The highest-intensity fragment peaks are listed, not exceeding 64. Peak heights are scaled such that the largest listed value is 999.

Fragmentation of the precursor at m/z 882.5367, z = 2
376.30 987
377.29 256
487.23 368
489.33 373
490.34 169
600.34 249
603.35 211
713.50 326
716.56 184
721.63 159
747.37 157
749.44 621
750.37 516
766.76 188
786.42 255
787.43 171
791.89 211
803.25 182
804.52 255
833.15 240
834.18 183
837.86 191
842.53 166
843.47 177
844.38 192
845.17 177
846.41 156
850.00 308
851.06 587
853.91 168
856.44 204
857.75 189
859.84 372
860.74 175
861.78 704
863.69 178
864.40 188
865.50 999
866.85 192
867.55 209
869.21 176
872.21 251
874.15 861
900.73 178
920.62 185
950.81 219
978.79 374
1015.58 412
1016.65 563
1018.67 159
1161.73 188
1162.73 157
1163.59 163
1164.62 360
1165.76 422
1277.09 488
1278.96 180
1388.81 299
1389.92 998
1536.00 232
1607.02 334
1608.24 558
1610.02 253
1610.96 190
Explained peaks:
- y1 +K[+229.1629], 376.30
- y2 +I, 489.33
- y4 +FI, 749.44
- y5 +D, 864.40
- y8 +SVN, 1164.62
- b2 +[+229.1629]-SK[+42.0106], 487.23
- b3 +I, 600.34
- b5 +SV, 786.42
- b7 +ND, 1015.58
- b10 +FII, 1388.81
- y1 isotope, 377.29
Possible identities:
1. [+229.1629]-SK[+42.0106]ISVNDFIIK[+229.1629] (prob. 0.99)
Mods: a TMT 6/10/11-plex tag on the N-terminus, acetylation on K2 and a TMT 6/10/11-plex tag on K11; Calculated monoisotopic mass: 1763.0599 Da; Error: -0.6 ppm; Share of listed intensity explained: 22%; Cleavages seen: 7 of 10; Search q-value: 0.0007; Source protein: Dihydrolipoyllysine-residue acetyltransferase component of pyruvate dehydrogenase complex, mitochondrial (DLAT, P10515); Protein's organism: Homo sapiens; Neutral mass: 1763.059 Da; Order not fixed by the main ion series: S1-K2, S4-V5, F8-I9

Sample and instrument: The sample was prepared from Homo sapiens. Sample conditions: material: cells; health: high grade serous ovarian cancer; extract: acetyl-lysine peptide enrichment (acetylome); multiplexed conditions: cell line pairs (platinum-sensitive and resistant), carboplatin 8 h, 24 h or vehicle, plus bridge channel. enzyme=trypsin. Instrument: Orbitrap Fusion; fragmentation: CID. MS2 resolution: low (0.5 m/z tolerance).